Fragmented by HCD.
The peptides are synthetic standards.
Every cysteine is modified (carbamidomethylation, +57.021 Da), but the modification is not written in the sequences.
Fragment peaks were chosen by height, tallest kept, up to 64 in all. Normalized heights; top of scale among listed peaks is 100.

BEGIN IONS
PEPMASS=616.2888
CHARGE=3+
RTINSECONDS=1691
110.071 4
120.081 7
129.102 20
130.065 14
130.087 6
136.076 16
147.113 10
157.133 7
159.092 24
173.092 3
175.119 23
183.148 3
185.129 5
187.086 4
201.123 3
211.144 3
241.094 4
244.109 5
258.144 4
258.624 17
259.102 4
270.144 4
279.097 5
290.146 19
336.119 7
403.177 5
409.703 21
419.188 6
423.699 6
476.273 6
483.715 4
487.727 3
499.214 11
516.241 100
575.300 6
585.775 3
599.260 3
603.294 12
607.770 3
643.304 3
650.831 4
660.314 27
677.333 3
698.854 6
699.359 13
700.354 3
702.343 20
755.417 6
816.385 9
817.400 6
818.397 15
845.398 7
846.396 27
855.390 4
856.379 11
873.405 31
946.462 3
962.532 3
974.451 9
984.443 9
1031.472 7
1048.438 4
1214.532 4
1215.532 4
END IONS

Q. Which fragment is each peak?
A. 175.119 -> y1 +R, 290.146 -> y2 +D, 419.188 -> y3 +E, 516.241 -> y4 +P, 258.624 -> y4²⁺, 702.343 -> y6 +SV, 816.385 -> y7 +N, 873.405 -> y8 +G, 403.177 -> b3 +MDR, 603.294 -> b5 +SL, 660.314 -> b6 +G, 846.396 -> b7 +W, 423.699 -> b7²⁺, 974.451 -> b8 +Q, 487.727 -> b8²⁺, 1031.472 -> b9 +G, 499.214 -> y4-NH3, 855.390 -> y8-H2O, 856.379 -> y8-NH3, 984.443 -> y9-NH3, 1214.532 -> b11-H2O, 1215.532 -> b11-NH3, 607.770 -> b11-H2O²⁺, 575.300 -> a5, 818.397 -> a7, 946.462 -> a8, 201.123 -> SL internal, 241.094 -> GNS-H2O internal, 244.109 -> GW internal, 258.144 -> SLG internal, 259.102 -> GNS internal, 159.092 -> immonium W

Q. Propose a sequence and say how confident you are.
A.
- MDRSLGWQGNSVPEDR - 99%

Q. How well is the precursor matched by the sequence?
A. +1.0 ppm, based on a calculated m/z of 616.2882.